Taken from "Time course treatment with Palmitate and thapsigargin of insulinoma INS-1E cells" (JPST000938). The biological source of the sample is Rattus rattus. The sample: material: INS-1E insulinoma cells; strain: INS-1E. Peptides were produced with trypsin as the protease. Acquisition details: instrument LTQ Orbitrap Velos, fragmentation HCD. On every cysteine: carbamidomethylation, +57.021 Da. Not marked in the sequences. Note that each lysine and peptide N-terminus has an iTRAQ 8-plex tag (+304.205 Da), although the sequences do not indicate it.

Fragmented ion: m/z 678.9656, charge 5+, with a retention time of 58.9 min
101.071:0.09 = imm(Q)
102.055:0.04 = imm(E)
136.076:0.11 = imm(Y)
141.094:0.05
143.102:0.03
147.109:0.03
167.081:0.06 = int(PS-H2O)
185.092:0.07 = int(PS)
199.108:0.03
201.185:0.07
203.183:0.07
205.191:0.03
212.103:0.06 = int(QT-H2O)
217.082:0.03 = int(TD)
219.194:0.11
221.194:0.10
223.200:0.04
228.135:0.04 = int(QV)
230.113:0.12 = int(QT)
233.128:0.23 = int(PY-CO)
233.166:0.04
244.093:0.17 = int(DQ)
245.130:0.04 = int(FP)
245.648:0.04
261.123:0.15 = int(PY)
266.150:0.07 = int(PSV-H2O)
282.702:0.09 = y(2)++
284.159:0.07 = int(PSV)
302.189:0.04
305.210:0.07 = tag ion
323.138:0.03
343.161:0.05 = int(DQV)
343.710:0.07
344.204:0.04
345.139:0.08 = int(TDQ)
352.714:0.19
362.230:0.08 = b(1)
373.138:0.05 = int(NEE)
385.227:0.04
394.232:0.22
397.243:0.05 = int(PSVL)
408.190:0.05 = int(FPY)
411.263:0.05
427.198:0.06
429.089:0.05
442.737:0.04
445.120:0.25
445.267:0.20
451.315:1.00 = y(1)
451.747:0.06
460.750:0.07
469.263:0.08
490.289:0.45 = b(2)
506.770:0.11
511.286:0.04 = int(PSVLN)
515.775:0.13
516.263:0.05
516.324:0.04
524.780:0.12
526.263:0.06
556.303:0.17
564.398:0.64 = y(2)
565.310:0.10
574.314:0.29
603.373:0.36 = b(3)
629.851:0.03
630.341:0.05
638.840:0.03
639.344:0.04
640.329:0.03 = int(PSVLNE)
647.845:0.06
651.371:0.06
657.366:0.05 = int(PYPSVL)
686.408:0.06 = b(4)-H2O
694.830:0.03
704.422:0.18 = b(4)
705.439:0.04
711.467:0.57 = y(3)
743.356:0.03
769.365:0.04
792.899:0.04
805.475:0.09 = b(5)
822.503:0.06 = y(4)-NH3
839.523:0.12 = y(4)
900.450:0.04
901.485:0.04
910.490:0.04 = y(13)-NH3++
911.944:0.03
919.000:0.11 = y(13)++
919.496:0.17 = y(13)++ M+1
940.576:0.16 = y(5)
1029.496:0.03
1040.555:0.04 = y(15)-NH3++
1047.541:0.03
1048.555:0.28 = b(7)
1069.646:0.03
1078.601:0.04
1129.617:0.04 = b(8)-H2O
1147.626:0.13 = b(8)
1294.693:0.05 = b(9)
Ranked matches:
1. GQLTTDQVFPYPSVLNEEQTQFLK	very high, 99%
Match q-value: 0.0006; Protein: Very long-chain specific acyl-CoA dehydrogenase, mitochondrial (Acadvl, F7FEX1); Location: 80-103; Precursor neutral mass: 3389.792 Da